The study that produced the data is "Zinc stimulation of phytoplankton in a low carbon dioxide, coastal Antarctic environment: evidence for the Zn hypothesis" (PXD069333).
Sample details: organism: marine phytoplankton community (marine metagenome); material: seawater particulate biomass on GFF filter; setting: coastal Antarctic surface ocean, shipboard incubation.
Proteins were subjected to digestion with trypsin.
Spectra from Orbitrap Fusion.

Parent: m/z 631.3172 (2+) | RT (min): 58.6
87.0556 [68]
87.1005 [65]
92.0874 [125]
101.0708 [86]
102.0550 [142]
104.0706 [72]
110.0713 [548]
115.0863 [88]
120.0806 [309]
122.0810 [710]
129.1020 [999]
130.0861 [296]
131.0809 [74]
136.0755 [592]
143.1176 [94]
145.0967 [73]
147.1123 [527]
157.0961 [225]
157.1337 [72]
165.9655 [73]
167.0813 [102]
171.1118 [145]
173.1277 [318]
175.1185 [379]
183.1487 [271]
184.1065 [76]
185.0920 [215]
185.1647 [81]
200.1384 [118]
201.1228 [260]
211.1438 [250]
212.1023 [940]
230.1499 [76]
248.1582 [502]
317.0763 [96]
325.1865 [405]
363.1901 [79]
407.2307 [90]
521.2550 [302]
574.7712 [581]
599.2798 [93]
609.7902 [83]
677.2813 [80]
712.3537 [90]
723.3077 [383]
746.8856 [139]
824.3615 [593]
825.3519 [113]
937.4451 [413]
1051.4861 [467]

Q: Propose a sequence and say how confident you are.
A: IPNLTSDGTDTK [0.99]

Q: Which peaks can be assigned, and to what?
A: 147.1123: y1; 248.1582: y2; 363.1901: y3; 521.2550: y5; 723.3077: y7; 824.3615: y8; 937.4451: y9; 1051.4861: y10; 574.7712: y11 2+; 211.1438: b2; 325.1865: b3; 129.1020: y1-H2O; 130.0861: y1-NH3; 230.1499: y2-H2O; 183.1487: a2; 87.0556: imm N

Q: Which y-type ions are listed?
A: y1, y2, y3, y5, y7, y8, y9, y10 and y11.